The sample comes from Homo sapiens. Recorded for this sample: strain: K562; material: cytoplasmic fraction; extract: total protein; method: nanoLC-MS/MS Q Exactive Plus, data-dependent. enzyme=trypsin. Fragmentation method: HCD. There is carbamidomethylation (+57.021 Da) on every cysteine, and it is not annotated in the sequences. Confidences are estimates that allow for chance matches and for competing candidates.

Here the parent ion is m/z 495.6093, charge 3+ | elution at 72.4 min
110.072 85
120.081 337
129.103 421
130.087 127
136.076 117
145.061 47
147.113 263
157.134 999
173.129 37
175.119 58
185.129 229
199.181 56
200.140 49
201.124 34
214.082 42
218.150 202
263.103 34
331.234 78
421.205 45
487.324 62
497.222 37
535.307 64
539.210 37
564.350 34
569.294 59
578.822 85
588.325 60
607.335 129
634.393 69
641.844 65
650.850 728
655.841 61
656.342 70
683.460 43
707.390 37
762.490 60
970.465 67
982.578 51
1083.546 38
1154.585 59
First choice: ALSGSSGYKFGVLAK, probability 0.99
Elemental formula: C68H109N17O20; Calculated mass: 1483.8035 Da; Error: +1.7 ppm; Matched intensity: 83%; Order taken from the database: G7-Y8, G11-V12
Fragment assignments: immonium F 120.081, y1-H2O 129.103, y1-NH3 130.087, immonium Y 136.076, int. SG 145.061, y1 147.113, a2 157.134, b2 185.129, y2-H2O 200.140, y2-NH3 201.124, y2 218.150, y3 331.234, y5 487.324, y10++ 535.307, y11++ 578.822, y12++ 607.335, y6 634.393, y13-H2O++ 641.844, y13++ 650.850, y14++ 707.390, y7 762.490, y9 982.578, b12 1154.585